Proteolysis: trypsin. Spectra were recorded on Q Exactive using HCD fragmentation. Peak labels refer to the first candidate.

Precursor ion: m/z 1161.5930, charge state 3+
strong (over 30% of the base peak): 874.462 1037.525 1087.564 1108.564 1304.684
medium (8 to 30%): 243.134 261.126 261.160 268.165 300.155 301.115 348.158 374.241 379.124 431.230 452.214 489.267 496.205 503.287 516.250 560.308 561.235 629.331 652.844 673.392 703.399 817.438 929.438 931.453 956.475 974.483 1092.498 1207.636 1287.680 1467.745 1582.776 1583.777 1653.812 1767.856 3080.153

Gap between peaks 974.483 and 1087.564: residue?
A residue mass of 113.084, that of leucine or isoleucine (L/I), matches the observed gap of 113.081.

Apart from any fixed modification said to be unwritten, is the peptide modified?
Yes, list deamidation on N7 and oxidation on M15.

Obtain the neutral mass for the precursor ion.
The expression (m/z − 1.00728) × 3 evaluates to 3481.757 Da.

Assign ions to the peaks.
489.267 = y4+ | 703.399 = y6+ +TL | 817.438 = y7+ +N | 874.462 = y8+ +G | 1037.525 = y9+ +Y | 1108.564 = y10+ +A | 1207.636 = y11+ +V | 1304.684 = y12+ +P | 652.844 = y12++ | 1467.745 = y13+ +Y | 1582.776 = y14+ +D | 1653.812 = y15+ +A | 1767.856 = y16+ +N | 261.160 = b2+ +FL | 374.241 = b3+ +L | 503.287 = b4+ +E | 560.308 = b5+ +G | 673.392 = b6+ +L | 974.483 = b9+ +N(deam)GE | 1087.564 = b10+ +L | 956.475 = b9-H2O+ | 243.134 = LE internal | 261.126 = IM(ox) internal | 268.165 = PVA internal | 300.155 = LEG internal | 301.115 = NAD internal | 348.158 = SIM(ox) internal | 431.230 = YPVA internal | 516.250 = PASIM(ox) internal | 629.331 = PASIM(ox)I internal | 1583.777 = y14+ M+1

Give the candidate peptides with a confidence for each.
{"FLLEGLN(deam)GELPASIM(ox)INADYPVAYGNTLDNLK": "90%"}

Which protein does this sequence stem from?
Rubrerythrin (Cthe_0860, A3DDR5, Acetivibrio thermocellus), residues 63 to 94.

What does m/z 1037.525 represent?
That's y9+ at m/z 1037.525, in other words the last 9 residues (YGNTLDNLK), charge 1+.